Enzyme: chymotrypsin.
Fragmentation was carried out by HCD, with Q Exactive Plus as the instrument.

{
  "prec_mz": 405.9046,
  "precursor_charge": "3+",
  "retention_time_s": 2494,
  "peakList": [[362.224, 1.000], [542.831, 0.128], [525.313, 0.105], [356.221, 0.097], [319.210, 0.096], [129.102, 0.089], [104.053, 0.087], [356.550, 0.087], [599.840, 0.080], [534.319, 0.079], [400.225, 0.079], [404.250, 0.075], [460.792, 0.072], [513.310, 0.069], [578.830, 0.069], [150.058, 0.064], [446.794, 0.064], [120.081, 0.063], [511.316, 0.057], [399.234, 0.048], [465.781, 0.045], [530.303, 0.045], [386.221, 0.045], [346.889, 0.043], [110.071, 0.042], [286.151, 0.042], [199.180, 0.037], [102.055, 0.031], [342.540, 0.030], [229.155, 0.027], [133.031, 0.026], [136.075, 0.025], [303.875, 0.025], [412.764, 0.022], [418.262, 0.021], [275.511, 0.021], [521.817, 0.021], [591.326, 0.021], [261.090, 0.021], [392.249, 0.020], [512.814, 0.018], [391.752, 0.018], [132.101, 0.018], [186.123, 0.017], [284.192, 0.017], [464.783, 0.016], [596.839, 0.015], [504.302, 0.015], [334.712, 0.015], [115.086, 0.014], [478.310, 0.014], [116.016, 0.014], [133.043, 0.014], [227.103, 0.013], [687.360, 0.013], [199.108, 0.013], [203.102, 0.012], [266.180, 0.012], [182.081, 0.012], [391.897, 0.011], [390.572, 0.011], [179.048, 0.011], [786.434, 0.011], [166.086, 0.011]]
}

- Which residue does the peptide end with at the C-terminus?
  Residue: methionine (M).

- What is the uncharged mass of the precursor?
  1214.692 Da, the result of (m/z minus 1.00728) times 3.

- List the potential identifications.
  * REIIRRLEM, 0.99

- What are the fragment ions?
  imm E 102.06
imm M 104.05
y1 150.06
y2-H2O 261.09
b2 286.15
b5++ 334.71
b3 399.23
parent-NH3+++ 400.23
b6-NH3++ 404.25
b6++ 412.76
b7-NH3++ 460.79
y7++ 465.78
b8-NH3++ 525.31
y8++ 530.30
y5-NH3 687.36

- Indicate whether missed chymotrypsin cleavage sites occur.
  After L7; 1 in total.

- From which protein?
  2-oxoglutarate dehydrogenase complex component E1 (OGDH, Q02218), residues 204 to 212.